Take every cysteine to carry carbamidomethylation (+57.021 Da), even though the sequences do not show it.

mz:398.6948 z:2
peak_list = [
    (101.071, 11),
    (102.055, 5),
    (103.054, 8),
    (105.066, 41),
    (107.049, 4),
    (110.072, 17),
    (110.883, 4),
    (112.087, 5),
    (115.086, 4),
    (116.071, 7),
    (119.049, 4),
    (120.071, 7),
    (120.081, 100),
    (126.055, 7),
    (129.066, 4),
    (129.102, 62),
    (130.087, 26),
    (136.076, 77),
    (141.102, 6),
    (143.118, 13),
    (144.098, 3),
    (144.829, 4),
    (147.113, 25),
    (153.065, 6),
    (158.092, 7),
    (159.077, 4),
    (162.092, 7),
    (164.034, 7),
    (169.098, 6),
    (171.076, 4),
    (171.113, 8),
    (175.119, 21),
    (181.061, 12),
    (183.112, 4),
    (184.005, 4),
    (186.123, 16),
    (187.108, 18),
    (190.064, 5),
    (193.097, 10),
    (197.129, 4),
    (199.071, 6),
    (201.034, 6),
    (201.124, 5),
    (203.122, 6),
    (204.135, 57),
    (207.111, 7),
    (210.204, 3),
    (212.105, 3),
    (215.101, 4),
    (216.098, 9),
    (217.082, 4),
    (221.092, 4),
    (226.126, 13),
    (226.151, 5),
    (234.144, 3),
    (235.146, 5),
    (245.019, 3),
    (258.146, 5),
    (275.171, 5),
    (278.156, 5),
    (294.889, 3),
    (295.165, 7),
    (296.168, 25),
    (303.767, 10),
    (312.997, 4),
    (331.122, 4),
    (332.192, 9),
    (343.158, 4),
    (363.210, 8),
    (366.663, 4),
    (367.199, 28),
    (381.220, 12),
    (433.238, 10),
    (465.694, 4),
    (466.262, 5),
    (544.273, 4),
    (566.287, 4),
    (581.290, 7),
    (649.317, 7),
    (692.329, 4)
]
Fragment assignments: 147.113 y1 +K | 204.135 y2 +G | 367.199 y3 +Y | 466.262 y4 +V | 581.290 y5 +D | 216.098 b2 +SQ | 331.122 b3 +D | 129.102 y1-H2O | 130.087 y1-NH3 | 186.123 y2-H2O | 187.108 y2-NH3 | 692.329 y6-NH3 | 199.071 b2-NH3 | 343.158 internal QDV | 101.071 imm Q | 136.076 imm Y
Sequences that fit:
- SQDVYGK (98%)
Chemical formula: C34H53N9O13 | Error: -1.5 ppm | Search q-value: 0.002 | Protein match: Lipid storage droplets surface-binding protein 2 (Lsd-2, Q9VXY7) | Protein positions: 56-62 | Measured neutral mass: 795.375 Da

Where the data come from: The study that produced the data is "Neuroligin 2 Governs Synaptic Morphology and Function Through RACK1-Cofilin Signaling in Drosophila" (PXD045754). Organism: Drosophila melanogaster. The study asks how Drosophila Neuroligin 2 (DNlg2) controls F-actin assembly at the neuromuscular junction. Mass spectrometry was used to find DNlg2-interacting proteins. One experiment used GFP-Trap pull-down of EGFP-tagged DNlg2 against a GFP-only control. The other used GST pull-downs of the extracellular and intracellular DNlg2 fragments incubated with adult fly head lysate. The sample: extract: affinity pull-down. The protease used was trypsin. Data were collected with HCD fragmentation on Q Exactive.